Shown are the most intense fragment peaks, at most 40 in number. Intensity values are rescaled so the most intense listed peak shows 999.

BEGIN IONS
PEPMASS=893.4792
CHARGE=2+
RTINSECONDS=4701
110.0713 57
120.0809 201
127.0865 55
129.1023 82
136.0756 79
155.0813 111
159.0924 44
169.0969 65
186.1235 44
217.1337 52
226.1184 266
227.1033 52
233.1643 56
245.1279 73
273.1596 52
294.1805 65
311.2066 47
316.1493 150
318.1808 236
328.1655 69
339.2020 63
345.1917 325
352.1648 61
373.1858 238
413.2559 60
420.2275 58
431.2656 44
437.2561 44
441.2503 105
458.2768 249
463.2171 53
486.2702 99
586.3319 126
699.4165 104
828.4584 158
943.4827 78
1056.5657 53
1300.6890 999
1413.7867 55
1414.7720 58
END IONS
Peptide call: GPAFIPFIDELPSLNR [high]
Chemical formula: C84H128N20O23 | Calculated monoisotopic mass: 1784.9461 Da | Error: -1.3 ppm | Share of listed intensity explained: 67% | Bond coverage: 9 of 15 | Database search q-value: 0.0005 | Source protein: Elongation factor 1 alpha-like factor (eRF3, P91944) | Residues: 404-419 | Species: Drosophila melanogaster
Peak annotations: 586.3319 (y5), 699.4165 (y6 +L), 828.4584 (y7 +E), 943.4827 (y8 +D), 1056.5657 (y9 +I), 1300.6890 (y11 +PF), 155.0813 (b2 +GP), 226.1184 (b3 +A), 373.1858 (b4 +F), 486.2702 (b5 +I), 127.0865 (a2), 345.1917 (a4), 458.2768 (a5), 169.0969 (internal-PA), 217.1337 (internal-PF-CO), 245.1279 (internal-PF), 120.0809 (immonium F)

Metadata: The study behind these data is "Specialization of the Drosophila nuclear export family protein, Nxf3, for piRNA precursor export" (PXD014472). The sample was sourced from Drosophila melanogaster. The study asks how piRNA precursors from dual-strand clusters in Drosophila ovaries are exported from the nucleus, and identifies Bootlegger and Nxf3 as required factors. Nxf3 was immunoprecipitated from wild-type ovaries and its co-purifying proteins were identified by mass spectrometry. Experimental condition: strain: w1118; material: ovary; genotype: wild type (control); time: 3-5 days old; treatment: Nxf3 immunoprecipitation; extract: anti-Nxf3 immunoprecipitate, on-bead trypsin digest. Enzymatic digestion was performed using trypsin. How were the spectra acquired? On Q Exactive HF, using HCD.